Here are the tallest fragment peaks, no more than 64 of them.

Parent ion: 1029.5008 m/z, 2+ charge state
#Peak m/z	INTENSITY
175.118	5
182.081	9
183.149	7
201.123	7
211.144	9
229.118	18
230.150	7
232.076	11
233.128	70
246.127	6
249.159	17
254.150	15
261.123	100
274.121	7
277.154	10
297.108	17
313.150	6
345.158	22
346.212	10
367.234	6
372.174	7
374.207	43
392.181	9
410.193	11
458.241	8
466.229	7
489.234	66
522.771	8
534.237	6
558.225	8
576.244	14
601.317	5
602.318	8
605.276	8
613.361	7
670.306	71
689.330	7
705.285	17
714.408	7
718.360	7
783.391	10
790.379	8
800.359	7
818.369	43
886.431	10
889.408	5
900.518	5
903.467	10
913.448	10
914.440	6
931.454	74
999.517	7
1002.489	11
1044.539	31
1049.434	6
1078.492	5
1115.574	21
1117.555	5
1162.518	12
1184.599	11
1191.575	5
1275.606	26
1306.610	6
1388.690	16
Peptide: GC[Carbamidomethyl]TKEELIIAC[Carbamidomethyl]LPYIDY 99%
Monoisotopic mass: 2056.9850 Da; Intensity explained: 80%; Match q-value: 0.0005; From protein: Insulin like 6 (INSL6, A0AC11B8L6); Position in protein: 180-196; Taxon: Ovis aries; Peptide ends: one end was not made by the enzyme; Residues the ladder does not order: G1-E5, P13-Y14
Fragment ions: y1 (182.081), internal LP-CO (183.149), internal ID-CO (201.123), internal LP (211.144), internal ID (229.118), internal TK (230.150), internal AC[Carbamidomethyl] (232.076), internal PY-CO (233.128), internal C[Carbamidomethyl]L-CO (246.127), internal YI-CO (249.159), internal PY (261.123), internal C[Carbamidomethyl]L (274.121), internal YI (277.154), y2 (297.108), internal IAC[Carbamidomethyl] (345.158), internal EEL (372.174), internal LPY (374.207), y3-H2O (392.181), y3 (410.193), internal IIAC[Carbamidomethyl] (458.241), b8++ (466.229), internal PYID (489.234), b9++ (522.771), internal C[Carbamidomethyl]LPY (534.237), b5 (576.244), y5 (670.306), b6 (705.285), y6 (783.391), a7 (790.379), b7-H2O (800.359), b7 (818.369), b8-H2O (913.448), b8 (931.454), b9 (1044.539), b10 (1115.574), b11 (1275.606), b12 (1388.690)

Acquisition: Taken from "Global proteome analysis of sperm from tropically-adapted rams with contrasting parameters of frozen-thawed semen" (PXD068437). The origin of the sample is Ovis aries. Sample details: strain: hair sheep. The proteins were cleaved with trypsin. The instrument in this experiment was Q Exactive Plus.